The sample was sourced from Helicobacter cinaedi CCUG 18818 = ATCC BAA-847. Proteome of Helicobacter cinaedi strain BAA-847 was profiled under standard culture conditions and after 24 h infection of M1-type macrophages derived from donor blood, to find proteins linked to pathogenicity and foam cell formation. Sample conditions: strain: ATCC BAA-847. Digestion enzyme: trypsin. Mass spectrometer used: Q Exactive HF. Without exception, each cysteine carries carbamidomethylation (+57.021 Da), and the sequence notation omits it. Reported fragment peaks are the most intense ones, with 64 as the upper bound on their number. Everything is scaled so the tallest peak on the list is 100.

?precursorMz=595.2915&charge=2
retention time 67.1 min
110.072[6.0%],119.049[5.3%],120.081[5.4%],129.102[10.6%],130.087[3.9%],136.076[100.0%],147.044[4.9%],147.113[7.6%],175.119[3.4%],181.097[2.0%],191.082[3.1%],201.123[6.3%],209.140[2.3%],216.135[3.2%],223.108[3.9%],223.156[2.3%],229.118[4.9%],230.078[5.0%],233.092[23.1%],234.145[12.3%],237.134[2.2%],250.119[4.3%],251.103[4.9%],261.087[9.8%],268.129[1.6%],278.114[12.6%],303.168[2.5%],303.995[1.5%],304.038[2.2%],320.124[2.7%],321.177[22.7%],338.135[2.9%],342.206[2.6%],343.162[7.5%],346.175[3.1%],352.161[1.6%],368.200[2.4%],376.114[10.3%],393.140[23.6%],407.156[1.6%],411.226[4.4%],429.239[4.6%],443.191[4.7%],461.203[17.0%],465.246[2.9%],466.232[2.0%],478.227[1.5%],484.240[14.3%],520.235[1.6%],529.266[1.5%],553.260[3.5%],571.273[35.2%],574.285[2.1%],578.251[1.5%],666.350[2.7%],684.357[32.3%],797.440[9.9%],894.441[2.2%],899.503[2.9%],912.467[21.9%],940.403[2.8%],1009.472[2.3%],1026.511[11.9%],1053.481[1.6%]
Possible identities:
  YNDLLSYSSK, 99%
Modifications: none
Calculated monoisotopic mass: 1188.5663 Da
Explained intensity: 80%
Source protein: Monooxygenase (HCBAA847_2291, A0AAI8QHA4)
Organism: Helicobacter cinaedi
Measured neutral mass: 1188.568 Da
Fragment assignments: 136.08 is Y immonium, 571.27 is y5, 684.36 is y6, 393.14 is b3, 233.09 is internal SY-H2O, 321.18 is y3, 912.47 is y8, 484.24 is y4, 278.11 is b2, 234.15 is y2, 1026.51 is y9, 129.10 is y1-H2O, 376.11 is b3-NH3, 797.44 is y7, 261.09 is b2-NH3, 147.11 is y1, 343.16 is internal NDL, 201.12 is internal LS, 230.08 is internal ND, 229.12 is internal DL, 251.10 is internal SY, 250.12 is a2, 130.09 is y1-NH3, 223.11 is internal SY-CO, 553.26 is y5-H2O, 216.14 is y2-H2O, 338.14 is internal SYS, 320.12 is internal SYS-H2O, 666.35 is y6-H2O, 303.17 is y3-H2O, 466.23 is y4-H2O